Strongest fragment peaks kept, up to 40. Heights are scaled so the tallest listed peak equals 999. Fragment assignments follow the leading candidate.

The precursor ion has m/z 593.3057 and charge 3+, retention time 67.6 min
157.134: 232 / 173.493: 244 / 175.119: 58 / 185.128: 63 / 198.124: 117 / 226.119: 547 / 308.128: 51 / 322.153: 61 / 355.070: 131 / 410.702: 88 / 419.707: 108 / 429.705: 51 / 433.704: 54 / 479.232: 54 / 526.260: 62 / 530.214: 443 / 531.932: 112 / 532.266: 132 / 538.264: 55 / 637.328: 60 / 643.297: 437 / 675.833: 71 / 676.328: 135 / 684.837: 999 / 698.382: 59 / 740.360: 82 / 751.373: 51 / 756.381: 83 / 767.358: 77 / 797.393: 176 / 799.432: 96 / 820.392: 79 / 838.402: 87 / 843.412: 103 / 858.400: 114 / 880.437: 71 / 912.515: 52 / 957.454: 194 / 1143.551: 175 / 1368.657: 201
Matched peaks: a2 157.134; y1 175.119; b2 185.128; internal PQ-CO 198.124; internal PQ 226.119; y5 2+ 322.153; y8 2+ 479.232; internal PQSVN 526.260; y4 530.214; y14 3+ 531.932; y14 3+ isotope 532.266; internal PQPQS 538.264; internal PQPQSV 637.328; y5 643.297; y12-H2O 2+ 675.833; y12-NH3 2+ 676.328; y12 2+ 684.837; y13-NH3 2+ 740.360; y6 756.381; y14 2+ 797.393; y7 843.412; y8 957.454; y10 1143.551; y12 1368.657
Best match: ALPQPQSVNSLLGC[Carboxymethyl]HR
Certainty: 99%
Modified residues: carboxymethylation on C14 | Formula: C75H124N24O24S | Share of listed intensity explained: 77% | Bonds covered: 9 of 15

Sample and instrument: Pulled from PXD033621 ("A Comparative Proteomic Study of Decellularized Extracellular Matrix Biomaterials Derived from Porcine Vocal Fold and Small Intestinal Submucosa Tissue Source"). The sample was sourced from Sus scrofa. The sample: material: vocal fold; treatment: native (not decellularized). The protein sample was treated with trypsin for digestion. The instrument in this experiment was Orbitrap Fusion.